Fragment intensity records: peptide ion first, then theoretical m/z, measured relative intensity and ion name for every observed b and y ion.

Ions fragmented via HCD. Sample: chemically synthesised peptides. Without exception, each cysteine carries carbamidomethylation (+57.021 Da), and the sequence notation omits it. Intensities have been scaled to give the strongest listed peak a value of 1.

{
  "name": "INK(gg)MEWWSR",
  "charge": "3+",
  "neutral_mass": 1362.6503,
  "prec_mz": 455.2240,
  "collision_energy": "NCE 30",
  "mz_values": [175.119,224.619,228.134,235.640,262.151,317.658,448.230,470.272,551.761,568.769,601.313,625.790,634.310,730.355,763.352,894.393],
  "intensity_values": [0.18,0.03,0.12,0.04,0.45,0.02,1.00,0.11,0.02,0.09,0.06,0.05,0.69,0.08,0.39,0.28],
  "assignment": ["y(1)","y(3) 2+","b(2)","b(3) 2+","y(2)","y(4) 2+","y(3)","b(3)","b(7) 2+","y(7) 2+","b(4)","y(8) 2+","y(4)","b(5)","y(5)","y(6)"]
}

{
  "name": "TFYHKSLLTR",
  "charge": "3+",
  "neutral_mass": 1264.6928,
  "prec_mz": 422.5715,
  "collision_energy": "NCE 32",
  "mz_values": [175.119,249.123,276.167,359.235,389.251,427.764,502.335,509.296,549.246,582.830,589.367,717.462,764.373,854.521],
  "intensity_values": [0.20,0.12,0.20,0.06,0.37,1.00,0.23,0.42,0.01,0.18,0.93,0.97,0.01,0.11],
  "assignment": ["y(1)","b(2)","y(2)","y(6) 2+","y(3)","y(7) 2+","y(4)","y(8) 2+","b(4)","y(9) 2+","y(5)","y(6)","b(6)","y(7)"]
}

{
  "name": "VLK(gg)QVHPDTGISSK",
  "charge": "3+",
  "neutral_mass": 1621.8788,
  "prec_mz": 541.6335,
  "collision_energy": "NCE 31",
  "mz_values": [147.113,213.160,234.145,321.177,402.709,410.245,455.298,471.238,491.282,520.772,583.356,584.801,592.330,682.425,705.870,707.357,762.412,804.410,941.469,1040.537,1168.596],
  "intensity_values": [0.04,0.11,0.04,0.06,0.13,0.02,0.05,0.08,0.02,0.03,0.01,0.08,0.07,0.03,1.00,0.03,0.39,0.33,0.07,0.03,0.02],
  "assignment": ["y(1)","b(2)","y(2)","y(3)","y(8) 2+","b(6) 2+","b(3)","y(9) 2+","y(5)","y(10) 2+","b(4)","y(11) 2+","y(6)","b(5)","y(12) 2+","y(7)","y(13) 2+","y(8)","y(9)","y(10)","y(11)"]
}

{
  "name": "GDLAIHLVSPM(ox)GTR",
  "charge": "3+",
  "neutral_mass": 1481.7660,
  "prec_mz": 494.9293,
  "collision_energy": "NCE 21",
  "mz_values": [173.056,286.140,289.142,332.658,333.188,357.177,410.240,438.734,453.756,470.261,480.223,502.282,507.263,563.805,575.800,577.276,599.324,607.320,655.866,664.308,720.404,763.377,819.472,876.461,906.504],
  "intensity_values": [0.15,0.18,0.83,0.39,0.06,0.08,0.08,0.01,0.09,0.02,0.06,0.02,0.22,0.48,0.01,0.41,1.00,0.03,0.74,0.36,0.09,0.08,0.15,0.06,0.18],
  "assignment": ["b(2)","b(3)","y(5) 2+","y(6) 2+","y(3)","b(4)","b(8) 2+","y(8) 2+","b(9) 2+","b(5)","y(4)","b(10) 2+","y(9) 2+","y(10) 2+","b(11) 2+","y(5)","y(11) 2+","b(6)","y(12) 2+","y(6)","b(7)","y(7)","b(8)","y(8)","b(9)"]
}

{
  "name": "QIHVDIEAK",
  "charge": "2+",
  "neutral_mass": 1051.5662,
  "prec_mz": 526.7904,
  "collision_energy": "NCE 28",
  "mz_values": [147.113,218.150,242.150,347.193,379.209,406.219,460.277,462.761,478.277,575.304,593.304,674.372,706.388,811.431,835.431,906.468,924.515],
  "intensity_values": [0.31,0.82,0.15,0.06,0.15,0.82,0.33,0.09,0.04,0.51,0.07,0.41,0.05,1.00,0.19,0.09,0.04],
  "assignment": ["y(1)","y(2)","b(2)","y(3)","b(3)","y(7) 2+","y(4)","y(8) 2+","b(4)","y(5)","b(5)","y(6)","b(6)","y(7)","b(7)","b(8)","y(8)"]
}

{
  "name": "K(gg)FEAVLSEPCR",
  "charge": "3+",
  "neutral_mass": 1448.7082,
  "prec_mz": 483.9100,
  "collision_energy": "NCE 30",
  "mz_values": [175.119,216.605,335.150,390.214,401.727,432.202,519.256,561.245,590.293,648.277,689.362,761.361,802.446,889.478],
  "intensity_values": [0.12,0.19,0.04,0.04,0.01,1.00,0.08,0.21,0.33,0.92,0.66,0.21,0.10,0.02],
  "assignment": ["y(1)","y(3) 2+","y(2)","b(2)","b(6) 2+","y(3)","b(3)","y(4)","b(4)","y(5)","b(5)","y(6)","b(6)","b(7)"]
}

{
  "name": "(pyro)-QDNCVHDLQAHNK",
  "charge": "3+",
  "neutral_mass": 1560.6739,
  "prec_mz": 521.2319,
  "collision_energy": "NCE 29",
  "mz_values": [147.113,199.611,227.066,235.130,261.156,299.159,341.109,355.701,398.215,413.214,426.651,469.252,481.744,483.193,501.140,531.278,582.741,597.310,611.293,668.315,708.292,710.394,725.828,737.267,825.421,852.294,962.480,965.378,1093.437,1164.474],
  "intensity_values": [0.09,0.05,0.21,0.08,0.36,0.07,0.38,0.22,0.28,0.12,0.06,0.64,1.00,0.03,0.20,0.67,0.01,0.24,0.49,0.16,0.03,0.07,0.03,0.03,0.12,0.22,0.04,0.12,0.03,0.03],
  "assignment": ["y(1)","y(3) 2+","b(2)","y(4) 2+","y(2)","y(5) 2+","b(3)","y(6) 2+","y(3)","y(7) 2+","b(7) 2+","y(4)","y(8) 2+","b(8) 2+","b(4)","y(9) 2+","b(10) 2+","y(5)","y(10) 2+","y(11) 2+","b(12) 2+","y(6)","y(12) 2+","b(6)","y(7)","b(7)","y(8)","b(8)","b(9)","b(10)"]
}

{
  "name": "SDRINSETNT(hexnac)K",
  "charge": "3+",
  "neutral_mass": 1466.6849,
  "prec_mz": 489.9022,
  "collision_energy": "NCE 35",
  "mz_values": [147.113,203.066,226.124,359.167,452.212,472.251,586.294,633.320,673.326,802.369,903.417,1017.460],
  "intensity_values": [0.36,0.06,0.02,0.13,0.03,0.06,0.15,1.00,0.12,0.37,0.24,0.37],
  "assignment": ["y(1)","b(2)","y(2) 2+","b(3)","b(8) 2+","b(4)","b(5)","y(9) 2+","b(6)","b(7)","b(8)","b(9)"]
}

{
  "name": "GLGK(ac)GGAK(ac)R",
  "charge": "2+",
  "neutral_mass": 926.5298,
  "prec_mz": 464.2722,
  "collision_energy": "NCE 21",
  "mz_values": [171.113,175.119,228.134,345.224,350.709,379.219,398.240,416.262,435.761,455.261,473.283,530.305,583.320,700.410,753.425,757.432],
  "intensity_values": [0.14,0.07,0.16,0.03,0.14,0.68,0.32,0.03,0.06,0.21,0.14,1.00,0.01,0.07,0.03,0.37],
  "assignment": ["b(2)","y(1)","b(3)","y(2)","y(6) 2+","y(7) 2+","b(4)","y(3)","y(8) 2+","b(5)","y(4)","y(5)","b(7)","y(6)","b(8)","y(7)"]
}

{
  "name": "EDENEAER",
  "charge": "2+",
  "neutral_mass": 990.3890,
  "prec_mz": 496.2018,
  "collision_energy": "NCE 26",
  "mz_values": [175.119,245.077,304.162,375.199,504.241,618.284,747.327,862.354],
  "intensity_values": [0.40,0.11,0.69,1.00,0.71,0.71,0.38,0.12],
  "assignment": ["y(1)","b(2)","y(2)","y(3)","y(4)","y(5)","y(6)","y(7)"]
}